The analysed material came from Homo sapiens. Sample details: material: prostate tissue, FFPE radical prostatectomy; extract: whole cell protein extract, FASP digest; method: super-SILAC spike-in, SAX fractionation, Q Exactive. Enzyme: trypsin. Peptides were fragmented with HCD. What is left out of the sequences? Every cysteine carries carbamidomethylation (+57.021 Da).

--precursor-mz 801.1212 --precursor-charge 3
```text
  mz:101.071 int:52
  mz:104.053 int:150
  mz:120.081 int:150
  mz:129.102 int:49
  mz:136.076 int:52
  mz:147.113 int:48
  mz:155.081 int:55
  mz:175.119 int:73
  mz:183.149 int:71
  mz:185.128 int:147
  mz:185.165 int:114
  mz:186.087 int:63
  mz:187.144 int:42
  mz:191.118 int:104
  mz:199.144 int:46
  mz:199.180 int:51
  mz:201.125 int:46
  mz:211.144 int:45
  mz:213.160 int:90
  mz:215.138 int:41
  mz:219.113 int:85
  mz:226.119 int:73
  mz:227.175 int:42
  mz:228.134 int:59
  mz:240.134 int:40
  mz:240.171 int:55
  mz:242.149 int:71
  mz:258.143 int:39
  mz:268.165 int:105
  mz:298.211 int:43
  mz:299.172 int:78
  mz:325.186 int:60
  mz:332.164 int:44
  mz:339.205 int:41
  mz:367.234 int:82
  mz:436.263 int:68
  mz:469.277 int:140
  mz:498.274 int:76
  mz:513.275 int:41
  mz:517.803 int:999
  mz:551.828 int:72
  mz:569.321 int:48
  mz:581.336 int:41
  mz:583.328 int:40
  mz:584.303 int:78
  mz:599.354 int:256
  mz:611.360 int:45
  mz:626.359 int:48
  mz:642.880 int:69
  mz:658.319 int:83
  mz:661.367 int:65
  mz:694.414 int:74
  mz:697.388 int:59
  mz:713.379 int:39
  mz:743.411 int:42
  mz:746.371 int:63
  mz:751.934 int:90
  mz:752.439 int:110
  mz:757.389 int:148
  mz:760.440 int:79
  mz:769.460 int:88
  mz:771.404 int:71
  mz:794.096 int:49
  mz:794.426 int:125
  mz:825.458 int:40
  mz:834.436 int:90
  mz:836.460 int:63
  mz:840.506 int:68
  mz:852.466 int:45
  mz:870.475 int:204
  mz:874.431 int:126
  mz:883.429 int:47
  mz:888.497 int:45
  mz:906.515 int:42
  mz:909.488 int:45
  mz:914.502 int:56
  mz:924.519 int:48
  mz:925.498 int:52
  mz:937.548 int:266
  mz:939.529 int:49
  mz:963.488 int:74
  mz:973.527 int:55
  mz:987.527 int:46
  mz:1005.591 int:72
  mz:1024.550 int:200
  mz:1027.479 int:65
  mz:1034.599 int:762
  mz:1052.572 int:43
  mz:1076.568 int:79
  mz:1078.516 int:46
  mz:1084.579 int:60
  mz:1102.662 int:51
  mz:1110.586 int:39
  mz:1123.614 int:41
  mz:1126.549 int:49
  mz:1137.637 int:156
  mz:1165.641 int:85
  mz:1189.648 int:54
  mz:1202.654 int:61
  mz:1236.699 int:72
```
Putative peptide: LVGGADLMLPGLVMPPAGLPQVQK
Est. probability: 0.99
Chemical formula: C109H185N27O29S2 | Intensity explained: 57% | Organism: Homo sapiens | Stretches of unproven order: L1-V2, G3-D6, P10-G11, G18-L19, P20-Q23
Fragment assignments:
  101.071 imm Q
  104.053 imm M
  129.102 y1-H2O
  147.113 y1
  155.081 internal PG
  183.149 internal LP-CO
  185.165 a2
  186.087 internal GGA
  211.144 internal LP
  213.160 b2
  226.119 internal PQ
  228.134 internal QV
  242.149 internal AGL
  258.143 y2-NH3
  268.165 internal LPG
  325.186 internal PQV
  339.205 internal LPQ
  367.234 internal PGLV
  469.277 y9++
  498.274 internal PGLVM
  513.275 b6
  517.803 y10++
  583.328 y11++
  599.354 y5
  626.359 b7
  752.439 y7-NH3
  757.389 b8
  769.460 y7
  840.506 y8
  852.466 b9-H2O
  870.475 b9
  888.497 y17++
  937.548 y9
  1024.550 b11
  1034.599 y10
  1137.637 b12
  1165.641 y11
  1236.699 b13